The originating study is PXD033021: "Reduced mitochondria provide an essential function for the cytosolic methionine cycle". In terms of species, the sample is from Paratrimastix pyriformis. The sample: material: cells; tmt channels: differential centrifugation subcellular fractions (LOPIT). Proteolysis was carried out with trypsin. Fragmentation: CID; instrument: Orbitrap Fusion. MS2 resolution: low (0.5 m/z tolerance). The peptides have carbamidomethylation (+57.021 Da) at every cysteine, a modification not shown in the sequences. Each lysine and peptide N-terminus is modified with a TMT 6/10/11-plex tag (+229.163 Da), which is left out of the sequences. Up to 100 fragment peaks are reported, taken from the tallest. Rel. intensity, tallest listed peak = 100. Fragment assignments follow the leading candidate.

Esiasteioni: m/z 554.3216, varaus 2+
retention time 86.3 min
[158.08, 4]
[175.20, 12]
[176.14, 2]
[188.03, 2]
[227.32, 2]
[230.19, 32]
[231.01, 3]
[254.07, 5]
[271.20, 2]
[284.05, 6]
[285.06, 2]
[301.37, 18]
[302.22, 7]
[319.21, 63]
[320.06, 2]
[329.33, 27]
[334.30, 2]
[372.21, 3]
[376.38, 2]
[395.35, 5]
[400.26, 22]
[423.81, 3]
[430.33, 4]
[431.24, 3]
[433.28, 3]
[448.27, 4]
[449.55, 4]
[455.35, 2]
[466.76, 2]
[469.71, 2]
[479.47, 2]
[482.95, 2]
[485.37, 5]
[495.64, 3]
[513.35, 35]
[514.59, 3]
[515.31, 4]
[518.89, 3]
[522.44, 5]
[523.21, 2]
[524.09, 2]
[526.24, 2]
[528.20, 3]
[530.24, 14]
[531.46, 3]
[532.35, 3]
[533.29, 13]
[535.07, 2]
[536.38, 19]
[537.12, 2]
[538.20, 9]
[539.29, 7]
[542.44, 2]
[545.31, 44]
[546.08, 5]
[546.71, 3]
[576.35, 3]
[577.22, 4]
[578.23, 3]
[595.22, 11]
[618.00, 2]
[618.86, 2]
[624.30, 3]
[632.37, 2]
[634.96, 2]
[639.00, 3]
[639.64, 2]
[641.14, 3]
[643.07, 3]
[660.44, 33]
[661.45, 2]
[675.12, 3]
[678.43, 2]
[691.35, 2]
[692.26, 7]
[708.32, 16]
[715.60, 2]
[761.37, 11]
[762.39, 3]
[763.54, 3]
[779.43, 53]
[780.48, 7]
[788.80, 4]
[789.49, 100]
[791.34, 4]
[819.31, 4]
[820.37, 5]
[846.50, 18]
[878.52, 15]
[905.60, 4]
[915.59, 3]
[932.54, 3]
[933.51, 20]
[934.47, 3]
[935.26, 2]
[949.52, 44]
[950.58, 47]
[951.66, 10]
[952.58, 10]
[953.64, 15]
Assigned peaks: [(175.20, "y1"), (319.21, "y3"), (448.27, "y4"), (595.22, "y5"), (708.32, "y6"), (779.43, "y7"), (329.33, "b1"), (400.26, "b2"), (513.35, "b3"), (660.44, "b4"), (789.49, "b5"), (846.50, "b6"), (933.51, "b7"), (158.08, "y1-NH3"), (761.37, "y7-H2O"), (915.59, "b7-H2O"), (301.37, "a1"), (372.21, "a2"), (485.37, "a3"), (545.31, "precursor-H2O^2+"), (661.45, "b4 iso1"), (780.48, "y7 iso1"), (934.47, "b7 iso1")]
Proposed sequence: VALFEGSR (almost certain)
Formula: C47[13C]4H83N12[15N]O14 | Matched intensity: 54% | Bonds covered: 7 of 7 | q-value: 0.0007 | Species: Paratrimastix pyriformis